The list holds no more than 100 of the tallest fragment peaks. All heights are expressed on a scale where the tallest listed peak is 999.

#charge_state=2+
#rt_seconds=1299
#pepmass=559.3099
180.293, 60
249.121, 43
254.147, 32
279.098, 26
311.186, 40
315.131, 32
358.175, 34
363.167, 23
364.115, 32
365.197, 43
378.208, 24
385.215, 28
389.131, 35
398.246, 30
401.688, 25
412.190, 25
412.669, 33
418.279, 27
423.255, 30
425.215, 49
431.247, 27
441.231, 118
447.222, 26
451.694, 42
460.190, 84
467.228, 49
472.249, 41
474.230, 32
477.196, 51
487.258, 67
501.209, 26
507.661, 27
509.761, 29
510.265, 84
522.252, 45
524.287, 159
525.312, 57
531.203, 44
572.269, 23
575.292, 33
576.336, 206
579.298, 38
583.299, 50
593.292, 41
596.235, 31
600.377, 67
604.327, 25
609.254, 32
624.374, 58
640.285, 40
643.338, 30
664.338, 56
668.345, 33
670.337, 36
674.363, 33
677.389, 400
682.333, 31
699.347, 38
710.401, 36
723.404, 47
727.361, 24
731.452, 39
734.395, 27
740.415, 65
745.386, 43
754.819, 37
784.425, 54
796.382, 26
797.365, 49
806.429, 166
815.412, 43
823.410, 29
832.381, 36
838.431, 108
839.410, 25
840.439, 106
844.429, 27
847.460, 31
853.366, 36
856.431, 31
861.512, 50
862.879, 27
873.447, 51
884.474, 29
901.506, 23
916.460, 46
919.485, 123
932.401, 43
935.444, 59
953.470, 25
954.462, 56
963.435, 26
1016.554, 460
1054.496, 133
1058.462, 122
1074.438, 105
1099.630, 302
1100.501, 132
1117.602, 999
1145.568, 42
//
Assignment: TPIETSAAISK
How sure: 50%
Close rivals: TPLETSAAISK, 50%
Measured neutral mass: 1116.605 Da
Peak labels, assuming the first:
ion	m/z
b4	441.231
y6	576.336
y7	677.389
b7-H2O	682.333
y8	806.429
b9	884.474
y9-H2O	901.506
y10	1016.554

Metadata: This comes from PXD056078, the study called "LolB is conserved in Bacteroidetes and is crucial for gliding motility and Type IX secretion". The sample was prepared from Flavobacterium johnsoniae. Protease used: trypsin. Which instrument? timsTOF Pro.